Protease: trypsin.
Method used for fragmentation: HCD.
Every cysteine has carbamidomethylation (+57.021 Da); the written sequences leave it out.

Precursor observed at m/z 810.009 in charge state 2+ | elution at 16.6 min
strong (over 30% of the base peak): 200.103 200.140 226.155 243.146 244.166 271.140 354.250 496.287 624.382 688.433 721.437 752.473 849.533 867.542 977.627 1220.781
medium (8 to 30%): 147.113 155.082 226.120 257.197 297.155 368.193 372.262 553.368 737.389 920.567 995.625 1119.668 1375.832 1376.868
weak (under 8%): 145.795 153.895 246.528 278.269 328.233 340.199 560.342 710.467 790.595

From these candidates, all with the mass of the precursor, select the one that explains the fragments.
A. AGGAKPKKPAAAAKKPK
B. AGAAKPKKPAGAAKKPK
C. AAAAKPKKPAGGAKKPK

Answer B: AGAAKPKKPAGAAKKPK. Totals of matched b and y ions: 8 for A, 18 for B and 8 for C.

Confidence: 99%
Annotation:
624.382  b7+
244.166  y2+
1220.781  y12+
226.155  y2-H2O+
200.103  b3+
688.433  b15++
271.140  b4+
200.140  internal AK
849.533  b9+
354.250  y3-H2O+
867.542  y9+
243.146  a4+
752.473  b8+
496.287  b6+
257.197  internal KK
372.262  y3+
1375.832  b15+
1119.668  b13+
297.155  internal PAGA
368.193  internal PAGAA
147.113  y1+
226.120  internal PAG
920.567  b10+
995.625  y10+
560.342  b13++
710.467  y14++
328.233  internal AKK